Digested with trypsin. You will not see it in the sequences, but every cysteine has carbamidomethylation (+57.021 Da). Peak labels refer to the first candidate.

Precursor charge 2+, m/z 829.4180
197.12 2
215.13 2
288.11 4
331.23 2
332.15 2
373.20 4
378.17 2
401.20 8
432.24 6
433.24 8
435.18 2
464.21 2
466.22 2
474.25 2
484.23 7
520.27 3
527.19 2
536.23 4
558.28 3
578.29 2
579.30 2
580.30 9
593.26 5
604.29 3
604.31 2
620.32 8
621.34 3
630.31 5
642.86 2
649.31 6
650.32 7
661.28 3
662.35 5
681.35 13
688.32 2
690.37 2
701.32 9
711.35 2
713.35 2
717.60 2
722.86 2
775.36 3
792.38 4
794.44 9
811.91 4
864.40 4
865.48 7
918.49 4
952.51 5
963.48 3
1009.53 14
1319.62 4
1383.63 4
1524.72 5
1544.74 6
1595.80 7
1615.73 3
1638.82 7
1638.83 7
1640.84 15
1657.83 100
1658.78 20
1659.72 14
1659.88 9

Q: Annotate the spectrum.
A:
b2-H2O 197.12
a4 373.20
b4 401.20
y5 433.24
int(GETF) 435.18
b5-H2O 484.23
y6 580.30
y13-H2O++ 620.32
b6 649.31
y7 681.35
b7-H2O 688.32
y15-H2O++ 713.35
b8-H2O 775.36
y8 794.44
b9 864.40
y9 865.48
y10 952.51
y11 1009.53
y16 1544.74
p 1657.83

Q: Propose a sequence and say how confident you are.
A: LTGETFGSALTFGAASK
Conf.: near certain
Could also be: none in contention

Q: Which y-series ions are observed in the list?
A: y5, y6, y7, y8, y9, y10, y11 and y16.

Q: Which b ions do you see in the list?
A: b4, b6 and b9.